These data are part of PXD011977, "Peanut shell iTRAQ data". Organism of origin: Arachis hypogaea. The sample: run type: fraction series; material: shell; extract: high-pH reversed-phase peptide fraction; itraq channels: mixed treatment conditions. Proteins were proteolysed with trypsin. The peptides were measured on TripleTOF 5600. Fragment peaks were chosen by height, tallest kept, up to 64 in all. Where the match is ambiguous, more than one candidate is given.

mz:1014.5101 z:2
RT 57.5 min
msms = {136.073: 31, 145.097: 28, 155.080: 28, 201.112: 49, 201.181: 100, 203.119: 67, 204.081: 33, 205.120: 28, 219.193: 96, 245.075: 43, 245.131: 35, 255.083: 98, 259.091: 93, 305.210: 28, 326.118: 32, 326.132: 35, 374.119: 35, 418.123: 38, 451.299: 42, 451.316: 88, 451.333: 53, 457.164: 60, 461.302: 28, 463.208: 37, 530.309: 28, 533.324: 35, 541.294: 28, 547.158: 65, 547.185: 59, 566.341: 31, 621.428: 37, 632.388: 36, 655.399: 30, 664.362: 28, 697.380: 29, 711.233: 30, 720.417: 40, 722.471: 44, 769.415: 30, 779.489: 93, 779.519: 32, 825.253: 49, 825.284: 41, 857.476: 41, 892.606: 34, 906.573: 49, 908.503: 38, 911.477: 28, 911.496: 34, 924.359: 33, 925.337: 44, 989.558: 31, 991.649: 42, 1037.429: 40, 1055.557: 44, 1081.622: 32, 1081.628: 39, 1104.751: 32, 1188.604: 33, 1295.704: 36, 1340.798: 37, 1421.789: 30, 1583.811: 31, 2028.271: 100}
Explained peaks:
- 305.21: whole tag
- 418.12: b3
- 451.32: y1
- 621.43: y3
- 722.47: y4
- 779.49: y5
- 825.25: b6
- 991.65: y7
- 1037.43: b8
- 1104.75: y8
Matches:
- [+42.0106]-MDEEYDVIVLGTGLK[+304.2054]: confident
Modifications: acetylation on the N-terminus and an iTRAQ 8-plex tag on K15 | Chemical formula: C83[13C]7H146N19[15N]O30S | Calculated monoisotopic mass: 2027.0440 Da | Error: -18.9 ppm | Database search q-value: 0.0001